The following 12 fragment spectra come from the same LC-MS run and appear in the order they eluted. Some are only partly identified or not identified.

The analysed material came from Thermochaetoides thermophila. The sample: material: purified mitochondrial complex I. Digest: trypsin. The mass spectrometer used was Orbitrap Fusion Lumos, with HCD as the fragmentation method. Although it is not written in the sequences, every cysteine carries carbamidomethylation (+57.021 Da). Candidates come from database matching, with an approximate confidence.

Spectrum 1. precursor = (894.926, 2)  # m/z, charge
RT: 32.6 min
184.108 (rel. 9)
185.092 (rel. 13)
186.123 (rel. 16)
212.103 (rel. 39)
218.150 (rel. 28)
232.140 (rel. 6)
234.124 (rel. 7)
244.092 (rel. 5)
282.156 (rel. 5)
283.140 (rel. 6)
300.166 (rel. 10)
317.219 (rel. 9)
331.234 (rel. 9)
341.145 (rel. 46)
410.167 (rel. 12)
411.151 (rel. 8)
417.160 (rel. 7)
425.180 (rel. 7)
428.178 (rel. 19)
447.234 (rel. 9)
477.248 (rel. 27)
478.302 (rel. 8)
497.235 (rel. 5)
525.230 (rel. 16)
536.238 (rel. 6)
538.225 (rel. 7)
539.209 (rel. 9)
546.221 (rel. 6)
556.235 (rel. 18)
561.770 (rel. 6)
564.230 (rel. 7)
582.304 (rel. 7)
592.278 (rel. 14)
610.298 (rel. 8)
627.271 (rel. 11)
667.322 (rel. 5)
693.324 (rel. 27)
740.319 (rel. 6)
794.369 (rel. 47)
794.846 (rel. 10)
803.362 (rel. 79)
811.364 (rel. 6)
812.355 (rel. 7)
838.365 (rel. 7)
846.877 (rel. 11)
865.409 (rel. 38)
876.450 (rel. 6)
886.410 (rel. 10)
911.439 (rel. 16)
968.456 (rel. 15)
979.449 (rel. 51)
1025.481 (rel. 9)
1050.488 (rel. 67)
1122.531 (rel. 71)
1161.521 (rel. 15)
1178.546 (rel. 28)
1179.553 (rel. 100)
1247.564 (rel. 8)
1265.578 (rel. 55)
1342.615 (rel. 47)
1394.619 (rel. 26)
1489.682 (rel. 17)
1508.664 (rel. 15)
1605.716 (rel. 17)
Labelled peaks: [(232.140, "y2"), (911.439, "y8"), (968.456, "y9"), (1025.481, "y10"), (1122.531, "y11"), (561.770, "y11++"), (1179.553, "y12"), (1342.615, "y13"), (1489.682, "y14"), (186.123, "b2"), (300.166, "b3"), (447.234, "b4"), (610.298, "b5"), (667.322, "b6"), (282.156, "b3-H2O"), (283.140, "b3-NH3"), (582.304, "a5"), (886.410, "parent-NH3++"), (212.103, "internal-GPG"), (425.180, "internal-NFY")]
Rank 1: GKNFYGPGGPYSNFAGR (0.99)
PTMs: none
Taxon: Chaetomium thermophilum
Order taken from the database: G1-K2, P10-A15, G16-R17

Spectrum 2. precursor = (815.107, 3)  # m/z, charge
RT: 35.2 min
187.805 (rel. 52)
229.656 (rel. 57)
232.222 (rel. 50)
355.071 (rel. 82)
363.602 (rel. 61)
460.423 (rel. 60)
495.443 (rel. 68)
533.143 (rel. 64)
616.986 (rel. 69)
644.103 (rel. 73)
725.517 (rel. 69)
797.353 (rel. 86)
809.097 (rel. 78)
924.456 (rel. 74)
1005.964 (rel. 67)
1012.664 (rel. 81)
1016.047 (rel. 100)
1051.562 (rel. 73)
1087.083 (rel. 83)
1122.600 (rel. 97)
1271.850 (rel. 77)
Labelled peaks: [(1016.047, "y20++"), (1051.562, "y21++"), (1087.083, "y22++"), (1122.600, "y23++"), (809.097, "parent-H2O+++")]
Rank 1: QAAAAAAGSLPIREPQPISTSGPPR (0.60)

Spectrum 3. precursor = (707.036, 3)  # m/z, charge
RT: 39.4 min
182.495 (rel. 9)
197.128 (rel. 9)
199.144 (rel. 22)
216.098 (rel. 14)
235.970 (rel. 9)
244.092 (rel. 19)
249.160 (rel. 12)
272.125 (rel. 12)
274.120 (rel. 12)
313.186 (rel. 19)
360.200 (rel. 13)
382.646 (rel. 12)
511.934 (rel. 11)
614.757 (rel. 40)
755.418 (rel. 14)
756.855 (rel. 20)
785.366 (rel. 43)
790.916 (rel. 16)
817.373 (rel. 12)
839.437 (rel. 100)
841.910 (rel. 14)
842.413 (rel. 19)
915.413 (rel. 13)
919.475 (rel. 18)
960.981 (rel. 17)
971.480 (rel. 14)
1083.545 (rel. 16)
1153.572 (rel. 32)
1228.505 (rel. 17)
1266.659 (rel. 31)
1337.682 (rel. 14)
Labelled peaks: [(919.475, "y8"), (1153.572, "y10"), (1266.659, "y11"), (1337.682, "y12"), (790.916, "y15++"), (839.437, "y16++"), (960.981, "y18++"), (199.144, "b2"), (313.186, "b3"), (216.098, "internal-NE-CO"), (244.092, "internal-NE")]
Rank 1: VVNEPTAAALAYGLEKETDK (0.90)
PTMs: none
Taxon: Chaetomium thermophilum
Order taken from the database: T6-A8, A11-Y12, G13-K20

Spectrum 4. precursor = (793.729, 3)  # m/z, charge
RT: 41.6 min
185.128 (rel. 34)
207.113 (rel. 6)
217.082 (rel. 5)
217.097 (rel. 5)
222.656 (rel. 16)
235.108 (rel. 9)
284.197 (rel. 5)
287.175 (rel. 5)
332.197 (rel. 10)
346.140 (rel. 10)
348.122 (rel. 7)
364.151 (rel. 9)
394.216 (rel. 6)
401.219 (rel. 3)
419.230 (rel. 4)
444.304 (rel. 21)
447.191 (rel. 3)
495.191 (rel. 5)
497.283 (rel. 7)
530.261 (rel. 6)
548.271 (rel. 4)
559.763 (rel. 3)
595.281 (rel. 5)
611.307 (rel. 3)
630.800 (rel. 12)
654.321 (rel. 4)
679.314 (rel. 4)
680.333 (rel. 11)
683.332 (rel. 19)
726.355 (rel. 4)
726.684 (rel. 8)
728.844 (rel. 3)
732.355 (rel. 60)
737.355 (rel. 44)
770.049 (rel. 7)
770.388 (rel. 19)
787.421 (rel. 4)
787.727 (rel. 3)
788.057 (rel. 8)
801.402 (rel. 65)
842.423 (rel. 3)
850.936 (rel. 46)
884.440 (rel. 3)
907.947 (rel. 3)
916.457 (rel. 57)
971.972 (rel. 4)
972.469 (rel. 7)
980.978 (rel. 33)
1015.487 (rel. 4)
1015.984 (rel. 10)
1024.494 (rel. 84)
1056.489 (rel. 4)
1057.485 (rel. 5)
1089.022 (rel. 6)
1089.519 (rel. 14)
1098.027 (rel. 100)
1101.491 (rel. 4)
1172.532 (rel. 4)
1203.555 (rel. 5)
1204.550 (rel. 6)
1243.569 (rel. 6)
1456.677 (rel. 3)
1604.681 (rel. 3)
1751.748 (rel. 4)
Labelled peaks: [(444.304, "y3"), (222.656, "y3++"), (787.421, "y6"), (394.216, "y6++"), (559.763, "y9++"), (595.281, "y10++"), (630.800, "y11++"), (680.333, "y12++"), (737.355, "y13++"), (801.402, "y14++"), (850.936, "y15++"), (916.457, "y16++"), (980.978, "y17++"), (1024.494, "y18++"), (683.332, "y18+++"), (1098.027, "y19++"), (732.355, "y19+++"), (770.049, "y20+++"), (185.128, "b2"), (332.197, "b3"), (419.230, "b4"), (548.271, "b5"), (679.314, "b6"), (884.440, "y7-NH3"), (1101.491, "y9-NH3"), (1172.532, "y10-NH3"), (1243.569, "y11-NH3"), (1456.677, "y13-NH3"), (728.844, "y13-NH3++"), (842.423, "y15-NH3++"), (907.947, "y16-NH3++"), (971.972, "y17-H2O++"), (972.469, "y17-NH3++"), (1015.487, "y18-H2O++"), (1089.022, "y19-H2O++"), (1089.519, "y19-NH3++"), (401.219, "b4-H2O"), (530.261, "b5-H2O"), (1015.984, "b19-H2O++"), (787.727, "parent-H2O+++"), (788.057, "parent-NH3+++"), (207.113, "internal-FS-CO"), (217.082, "internal-SE"), (217.097, "internal-FS-H2O"), (235.108, "internal-FS"), (346.140, "internal-FSE-H2O"), (348.122, "internal-SEM"), (364.151, "internal-FSE"), (447.191, "internal-SEMV"), (495.191, "internal-FSEM")]
Rank 1: AIFSEMVKNVAAGCNPMDLRR (0.99)
PTMs: only the fixed ones
Taxon: Chaetomium thermophilum
Order taken from the database: G13-N15, P16-D18, L19-R21

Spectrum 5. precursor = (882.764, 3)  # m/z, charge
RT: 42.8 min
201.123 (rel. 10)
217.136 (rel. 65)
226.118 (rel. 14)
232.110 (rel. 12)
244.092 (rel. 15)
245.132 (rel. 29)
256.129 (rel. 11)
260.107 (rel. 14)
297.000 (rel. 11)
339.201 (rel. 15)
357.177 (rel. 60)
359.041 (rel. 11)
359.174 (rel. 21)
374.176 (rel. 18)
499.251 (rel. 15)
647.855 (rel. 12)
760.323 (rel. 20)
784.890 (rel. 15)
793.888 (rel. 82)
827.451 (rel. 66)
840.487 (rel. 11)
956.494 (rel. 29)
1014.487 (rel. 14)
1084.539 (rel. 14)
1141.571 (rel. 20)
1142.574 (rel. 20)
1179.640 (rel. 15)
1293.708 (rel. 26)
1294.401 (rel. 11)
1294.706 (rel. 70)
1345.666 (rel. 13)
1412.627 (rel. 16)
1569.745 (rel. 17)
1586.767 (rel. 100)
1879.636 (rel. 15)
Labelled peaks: [(827.451, "y7"), (956.494, "y8"), (1141.571, "y10"), (1345.666, "y12"), (1586.767, "y15"), (793.888, "y15++"), (245.132, "b2"), (374.176, "b3"), (1569.745, "y15-NH3"), (784.890, "y15-H2O++"), (217.136, "a2"), (232.110, "internal-VC-CO"), (256.129, "internal-PGT"), (260.107, "internal-VC"), (359.174, "internal-VCV"), (1142.574, "y10 isotope")]
Rank 1: MLEATGVCVVPGSGFGQEPGTLHFR (0.90)
PTMs: only the fixed ones
Taxon: Chaetomium thermophilum
Order taken from the database: M1-L2, A4-V10, P11-S13, G14-F15, G16-Q17, P19-R25

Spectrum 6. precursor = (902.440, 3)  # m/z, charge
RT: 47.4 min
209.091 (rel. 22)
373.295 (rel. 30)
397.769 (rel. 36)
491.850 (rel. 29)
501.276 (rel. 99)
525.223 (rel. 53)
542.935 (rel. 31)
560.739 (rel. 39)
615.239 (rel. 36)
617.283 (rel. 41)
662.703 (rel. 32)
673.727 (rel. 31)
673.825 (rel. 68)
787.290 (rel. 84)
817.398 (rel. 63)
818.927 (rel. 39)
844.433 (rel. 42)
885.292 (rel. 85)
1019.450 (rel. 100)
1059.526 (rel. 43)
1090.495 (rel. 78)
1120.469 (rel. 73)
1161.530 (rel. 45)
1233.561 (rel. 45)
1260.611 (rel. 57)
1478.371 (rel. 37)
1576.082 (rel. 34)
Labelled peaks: [(501.276, "y4"), (817.398, "y7"), (1019.450, "y9"), (1090.495, "y10"), (1161.530, "y11"), (1260.611, "y12"), (1059.526, "y21++"), (1120.469, "b12"), (1233.561, "b13")]
Rank 1: NMITGAAAM(+15.99)DGAIIVVAASDGQMPQTR (0.60); alternatively NM(+15.99)ITGAAAMDGAIIVVAASDGQMPQTR (0.30)
The fragments leave the site open.
Taxon: Chaetomium thermophilum

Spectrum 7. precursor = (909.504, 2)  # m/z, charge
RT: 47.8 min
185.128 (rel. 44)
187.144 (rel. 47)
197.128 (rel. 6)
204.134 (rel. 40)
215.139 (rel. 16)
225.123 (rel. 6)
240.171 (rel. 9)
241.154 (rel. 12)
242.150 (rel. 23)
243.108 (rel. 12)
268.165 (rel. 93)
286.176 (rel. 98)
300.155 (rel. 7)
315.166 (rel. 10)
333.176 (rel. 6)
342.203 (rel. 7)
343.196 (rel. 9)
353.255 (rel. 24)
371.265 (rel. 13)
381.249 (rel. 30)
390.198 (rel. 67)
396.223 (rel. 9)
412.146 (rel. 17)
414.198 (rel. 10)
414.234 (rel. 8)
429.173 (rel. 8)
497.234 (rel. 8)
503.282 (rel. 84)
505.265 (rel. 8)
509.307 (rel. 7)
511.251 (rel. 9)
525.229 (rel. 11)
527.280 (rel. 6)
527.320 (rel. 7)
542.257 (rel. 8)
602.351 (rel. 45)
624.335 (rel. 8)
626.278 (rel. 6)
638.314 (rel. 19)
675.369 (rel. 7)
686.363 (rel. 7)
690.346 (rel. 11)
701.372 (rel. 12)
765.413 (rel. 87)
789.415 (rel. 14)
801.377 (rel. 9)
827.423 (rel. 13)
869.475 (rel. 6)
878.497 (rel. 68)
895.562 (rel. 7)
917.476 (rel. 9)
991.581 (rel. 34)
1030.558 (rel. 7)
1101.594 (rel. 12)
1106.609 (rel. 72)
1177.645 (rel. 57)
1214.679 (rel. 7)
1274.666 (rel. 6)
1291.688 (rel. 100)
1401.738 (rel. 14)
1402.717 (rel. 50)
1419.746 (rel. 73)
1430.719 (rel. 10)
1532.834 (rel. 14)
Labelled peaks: [(204.134, "y2"), (333.176, "y3"), (390.198, "y4"), (503.282, "y5"), (602.351, "y6"), (765.413, "y7"), (878.497, "y8"), (991.581, "y9"), (1106.609, "y10"), (1177.645, "y11"), (1291.688, "y12"), (1419.746, "y13"), (1532.834, "y14"), (185.128, "b2"), (286.176, "b3"), (527.320, "b5"), (827.423, "b8"), (315.166, "y3-H2O"), (1274.666, "y12-NH3"), (1401.738, "y13-H2O"), (1402.717, "y13-NH3"), (701.372, "y13-H2O++"), (268.165, "b3-H2O"), (381.249, "b4-H2O"), (509.307, "b5-H2O"), (624.335, "b6-NH3"), (187.144, "internal-TI-CO"), (197.128, "internal-TI-H2O"), (215.139, "internal-TI"), (242.150, "internal-IQ"), (243.108, "internal-QN"), (300.155, "internal-ADI"), (342.203, "internal-DII"), (343.196, "internal-TIQ"), (414.198, "internal-NADI"), (414.234, "internal-ATIQ"), (429.173, "internal-QNAD"), (505.265, "internal-DIIY")]
Rank 1: LATIQNADIIYVLGEGK (0.99)
PTMs: none
Taxon: Chaetomium thermophilum
Order taken from the database: L1-A2, G16-K17

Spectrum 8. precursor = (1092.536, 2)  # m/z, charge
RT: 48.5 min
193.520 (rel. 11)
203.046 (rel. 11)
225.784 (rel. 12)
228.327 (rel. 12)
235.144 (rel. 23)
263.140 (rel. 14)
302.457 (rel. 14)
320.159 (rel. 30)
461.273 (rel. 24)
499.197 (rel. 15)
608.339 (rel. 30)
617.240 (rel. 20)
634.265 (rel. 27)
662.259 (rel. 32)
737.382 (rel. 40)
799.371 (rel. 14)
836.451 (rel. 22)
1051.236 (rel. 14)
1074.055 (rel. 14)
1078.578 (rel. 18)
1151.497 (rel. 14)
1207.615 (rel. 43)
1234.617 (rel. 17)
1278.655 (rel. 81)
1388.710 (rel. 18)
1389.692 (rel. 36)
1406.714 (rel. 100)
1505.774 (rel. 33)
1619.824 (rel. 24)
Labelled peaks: [(461.273, "y5"), (608.339, "y6"), (737.382, "y7"), (836.451, "y8"), (1078.578, "y10"), (1207.615, "y11"), (1278.655, "y12"), (1406.714, "y13"), (1505.774, "y14"), (1619.824, "y15"), (263.140, "b2"), (320.159, "b3"), (1388.710, "y13-H2O"), (1389.692, "y13-NH3"), (662.259, "b6-NH3"), (235.144, "a2")]
Rank 1: VYGMNNVQAEELVEFASGVK (0.99)
PTMs: none
Taxon: Chaetomium thermophilum
Order taken from the database: V1-Y2, M4-N5, E11-L12, A16-K20

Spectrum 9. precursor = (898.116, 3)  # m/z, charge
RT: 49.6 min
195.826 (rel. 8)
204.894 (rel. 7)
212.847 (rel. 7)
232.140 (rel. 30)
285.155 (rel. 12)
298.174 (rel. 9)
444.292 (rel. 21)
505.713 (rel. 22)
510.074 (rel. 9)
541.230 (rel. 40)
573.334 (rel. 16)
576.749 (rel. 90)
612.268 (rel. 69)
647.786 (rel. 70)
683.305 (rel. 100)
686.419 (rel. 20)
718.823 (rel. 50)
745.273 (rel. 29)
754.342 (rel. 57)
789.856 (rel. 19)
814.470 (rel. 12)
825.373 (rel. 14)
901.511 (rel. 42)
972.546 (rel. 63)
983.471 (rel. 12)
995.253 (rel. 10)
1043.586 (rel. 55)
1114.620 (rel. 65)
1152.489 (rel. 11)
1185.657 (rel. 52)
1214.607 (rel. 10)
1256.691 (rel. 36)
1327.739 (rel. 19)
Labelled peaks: [(232.140, "y2"), (444.292, "y4"), (573.334, "y5"), (686.419, "y6"), (814.470, "y7"), (901.511, "y8"), (972.546, "y9"), (1043.586, "y10"), (1114.620, "y11"), (1185.657, "y12"), (1256.691, "y13"), (1327.739, "y14"), (745.273, "b7"), (505.713, "b10++"), (541.230, "b11++"), (1152.489, "b12"), (576.749, "b12++"), (612.268, "b13++"), (647.786, "b14++"), (683.305, "b15++"), (718.823, "b16++"), (754.342, "b17++"), (789.856, "b18++"), (825.373, "b19++"), (285.155, "internal-AAAA")]
Rank 1: RGGEDDDPPAAAAAAAAAAAASQIELVGR (0.99)
PTMs: none
Taxon: Chaetomium thermophilum
Order taken from the database: R1-D7, P8-A10, L26-V27, G28-R29

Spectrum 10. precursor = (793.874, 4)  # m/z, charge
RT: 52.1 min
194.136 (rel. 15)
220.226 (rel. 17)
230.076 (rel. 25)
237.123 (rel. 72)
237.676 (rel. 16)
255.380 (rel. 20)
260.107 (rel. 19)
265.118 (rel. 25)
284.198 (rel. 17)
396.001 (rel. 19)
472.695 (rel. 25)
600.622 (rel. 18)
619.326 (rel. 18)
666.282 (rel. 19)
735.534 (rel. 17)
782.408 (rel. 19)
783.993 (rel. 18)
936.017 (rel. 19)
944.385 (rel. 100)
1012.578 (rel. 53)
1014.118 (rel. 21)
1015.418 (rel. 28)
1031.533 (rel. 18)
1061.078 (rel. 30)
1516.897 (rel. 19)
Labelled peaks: [(944.385, "y7"), (472.695, "y7++"), (1015.418, "y8"), (265.118, "b2"), (237.123, "a2")]
Rank 1: TYNDIVLDDTKDVLIEFYAPWCGHCK (0.60)

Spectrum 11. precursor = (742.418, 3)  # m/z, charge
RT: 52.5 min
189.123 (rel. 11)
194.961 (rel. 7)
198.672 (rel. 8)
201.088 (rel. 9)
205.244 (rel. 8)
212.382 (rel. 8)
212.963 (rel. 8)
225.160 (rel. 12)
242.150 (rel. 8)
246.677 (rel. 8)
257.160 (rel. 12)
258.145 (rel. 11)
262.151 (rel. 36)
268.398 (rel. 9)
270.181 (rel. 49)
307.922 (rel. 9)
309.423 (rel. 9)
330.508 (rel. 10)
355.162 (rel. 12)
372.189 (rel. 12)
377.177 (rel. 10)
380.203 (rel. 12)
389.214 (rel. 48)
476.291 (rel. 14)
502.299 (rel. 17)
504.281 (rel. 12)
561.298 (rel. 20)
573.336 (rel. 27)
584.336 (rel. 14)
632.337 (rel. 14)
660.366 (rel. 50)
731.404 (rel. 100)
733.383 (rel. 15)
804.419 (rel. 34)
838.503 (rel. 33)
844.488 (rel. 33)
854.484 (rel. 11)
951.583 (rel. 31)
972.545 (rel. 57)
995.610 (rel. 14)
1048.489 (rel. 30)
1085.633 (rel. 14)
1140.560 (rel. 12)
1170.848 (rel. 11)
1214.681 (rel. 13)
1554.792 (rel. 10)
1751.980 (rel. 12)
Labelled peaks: [(262.151, "y2"), (377.177, "y3"), (561.298, "y5"), (632.337, "y6"), (733.383, "y7"), (804.419, "y8"), (1048.489, "y10"), (838.503, "b8"), (951.583, "b9")]
Rank 1: ALIKDPSILILDEATAALDSR (0.90)
PTMs: none
Taxon: Chaetomium thermophilum
Order taken from the database: A1-I8, D12-E13, A17-L18, S20-R21
Apparently also in the isolation window: GIVYATGTFTEIGAIASALNQK, 3+, precursor 742.40. Ions: b3 270.181, y3 389.214, y4 502.299, b5 504.281, y5 573.336, y6 660.366, y7 731.404, y8 844.488, y10 972.545, y11 1085.633, b11 1140.560

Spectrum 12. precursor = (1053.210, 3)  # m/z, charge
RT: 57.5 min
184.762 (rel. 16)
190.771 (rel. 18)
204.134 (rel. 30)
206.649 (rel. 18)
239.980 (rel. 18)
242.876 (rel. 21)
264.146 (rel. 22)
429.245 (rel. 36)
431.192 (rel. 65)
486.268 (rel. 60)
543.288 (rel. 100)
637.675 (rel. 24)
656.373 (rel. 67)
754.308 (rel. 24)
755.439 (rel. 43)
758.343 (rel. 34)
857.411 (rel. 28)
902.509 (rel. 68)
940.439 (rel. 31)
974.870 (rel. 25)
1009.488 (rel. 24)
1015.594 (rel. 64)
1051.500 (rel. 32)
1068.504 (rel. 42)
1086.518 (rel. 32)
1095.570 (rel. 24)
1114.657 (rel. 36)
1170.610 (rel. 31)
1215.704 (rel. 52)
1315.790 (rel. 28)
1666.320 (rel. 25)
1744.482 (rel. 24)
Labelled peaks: [(204.134, "y2"), (429.245, "y5"), (486.268, "y6"), (543.288, "y7"), (656.373, "y8"), (755.439, "y9"), (902.509, "y10"), (1015.594, "y11"), (1114.657, "y12"), (1215.704, "y13"), (1086.518, "b11"), (754.308, "b8-NH3"), (1068.504, "b11-H2O"), (431.192, "internal-PAFD")]
Rank 1: ANAANNTNTTIPAFDPTEVTVIFVLGGPGAGK (0.90)
PTMs: none
Taxon: Chaetomium thermophilum
Order taken from the database: A1-I11, P12-V19, P28-A30, G31-K32